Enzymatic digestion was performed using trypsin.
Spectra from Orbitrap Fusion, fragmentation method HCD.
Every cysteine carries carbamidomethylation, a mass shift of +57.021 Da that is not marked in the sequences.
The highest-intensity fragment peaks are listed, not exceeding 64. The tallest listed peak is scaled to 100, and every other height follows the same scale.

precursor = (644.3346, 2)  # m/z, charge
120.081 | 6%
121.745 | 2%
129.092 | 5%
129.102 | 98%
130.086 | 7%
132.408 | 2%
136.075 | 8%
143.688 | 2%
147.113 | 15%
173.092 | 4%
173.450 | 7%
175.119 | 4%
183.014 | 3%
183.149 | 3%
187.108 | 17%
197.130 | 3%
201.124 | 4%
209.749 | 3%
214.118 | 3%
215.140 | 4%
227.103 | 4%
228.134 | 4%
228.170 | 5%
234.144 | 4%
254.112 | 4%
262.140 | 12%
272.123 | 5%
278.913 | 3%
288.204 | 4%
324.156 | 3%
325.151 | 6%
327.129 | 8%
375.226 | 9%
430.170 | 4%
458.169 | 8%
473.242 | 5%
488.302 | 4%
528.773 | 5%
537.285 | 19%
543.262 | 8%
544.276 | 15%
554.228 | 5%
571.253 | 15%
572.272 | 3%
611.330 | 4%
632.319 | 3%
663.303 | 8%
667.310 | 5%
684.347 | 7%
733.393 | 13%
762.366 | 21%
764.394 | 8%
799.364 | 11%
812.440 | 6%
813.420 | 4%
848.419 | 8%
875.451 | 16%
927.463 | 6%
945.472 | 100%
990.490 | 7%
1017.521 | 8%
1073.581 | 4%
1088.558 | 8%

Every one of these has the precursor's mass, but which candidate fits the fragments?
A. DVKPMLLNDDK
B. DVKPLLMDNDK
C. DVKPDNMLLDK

C.

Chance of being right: 99%
Ion assignments: 129.102 (y1-H2O) | 130.086 (y1-NH3) | 147.113 (y1) | 187.108 (a2) | 262.140 (y2) | 327.129 (PDN internal) | 375.226 (y3) | 458.169 (PDNM internal) | 473.242 (y8²⁺) | 488.302 (y4) | 528.773 (y9-NH3²⁺) | 537.285 (y9²⁺) | 571.253 (PDNML internal) | 733.393 (y6) | 848.419 (y7) | 927.463 (y8-H2O) | 945.472 (y8) | 1073.581 (y9)